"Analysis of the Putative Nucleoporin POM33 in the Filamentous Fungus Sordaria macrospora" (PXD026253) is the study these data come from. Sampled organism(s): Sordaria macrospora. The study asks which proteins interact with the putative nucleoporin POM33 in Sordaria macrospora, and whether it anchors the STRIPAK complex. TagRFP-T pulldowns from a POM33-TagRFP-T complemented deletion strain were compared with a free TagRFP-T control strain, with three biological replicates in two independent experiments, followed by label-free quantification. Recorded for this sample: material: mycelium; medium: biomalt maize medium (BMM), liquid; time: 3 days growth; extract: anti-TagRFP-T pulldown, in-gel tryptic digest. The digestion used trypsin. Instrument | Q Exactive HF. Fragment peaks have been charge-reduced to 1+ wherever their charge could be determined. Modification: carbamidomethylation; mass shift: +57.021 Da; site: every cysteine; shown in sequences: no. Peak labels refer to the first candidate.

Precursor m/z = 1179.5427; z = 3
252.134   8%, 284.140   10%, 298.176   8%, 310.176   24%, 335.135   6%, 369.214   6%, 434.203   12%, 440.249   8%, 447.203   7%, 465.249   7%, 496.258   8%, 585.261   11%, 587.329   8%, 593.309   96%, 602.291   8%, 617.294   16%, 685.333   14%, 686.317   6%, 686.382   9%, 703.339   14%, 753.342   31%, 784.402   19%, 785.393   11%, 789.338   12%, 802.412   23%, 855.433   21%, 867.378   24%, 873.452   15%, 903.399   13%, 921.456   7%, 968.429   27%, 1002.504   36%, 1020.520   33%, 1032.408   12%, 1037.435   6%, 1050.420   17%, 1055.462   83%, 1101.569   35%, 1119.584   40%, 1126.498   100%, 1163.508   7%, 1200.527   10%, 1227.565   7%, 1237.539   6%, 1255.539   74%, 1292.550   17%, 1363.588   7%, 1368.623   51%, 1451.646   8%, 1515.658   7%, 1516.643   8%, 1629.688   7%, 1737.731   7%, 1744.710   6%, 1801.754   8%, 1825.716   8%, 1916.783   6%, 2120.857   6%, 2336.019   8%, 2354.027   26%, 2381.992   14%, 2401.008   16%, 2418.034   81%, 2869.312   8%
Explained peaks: 1126.498 = y9+, 593.309 = y4+, 1055.462 = y8+, 2418.034 = y21+, 1255.539 = y10+, 1368.623 = y11+, 1119.584 = b11+, 1002.504 = b10-H2O+, 1101.569 = b11-H2O+, 1020.520 = b10+, 753.342 = y5+, 968.429 = y7+, 2354.027 = y21-CH4SO+, 310.176 = y2+, 867.378 = y6+, 802.412 = b8+, 855.433 = b9-H2O+, 784.402 = b8-H2O+, 617.294 = int PISGFN(+0.98), 2401.008 = y21-NH3+, 873.452 = b9+, 685.333 = b7-H2O+, 703.339 = b7+, 434.203 = b4+, 785.393 = b8-NH3+, 585.261 = b6-NH3+, 1200.527 = y21-H2O++, 284.140 = int PW, 298.176 = int PIS, 1801.754 = y15+, 496.258 = y3+, 440.249 = int PATVA, 602.291 = b6+, 1629.688 = y13+, 1515.658 = y12+, 447.203 = int PWY, 369.214 = int PATV, 2120.857 = y18+, 335.135 = int GYN, 1237.539 = y10-H2O+, 686.317 = b7-NH3+, 1916.783 = y16+, 1744.710 = y14+
Candidates:
  VGYNPATVAFVPISGFN(+0.98)GDNM(+15.99)LEASTNCPWYK | 0.98
Modified residues: deamidation on N17 and oxidation on M21
Error: -0.0 ppm
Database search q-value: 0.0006
Taxon: Sordaria macrospora
Residues the ladder does not order: V1-N4, P5-A6, P12-S14, G15-F16, Y31-K32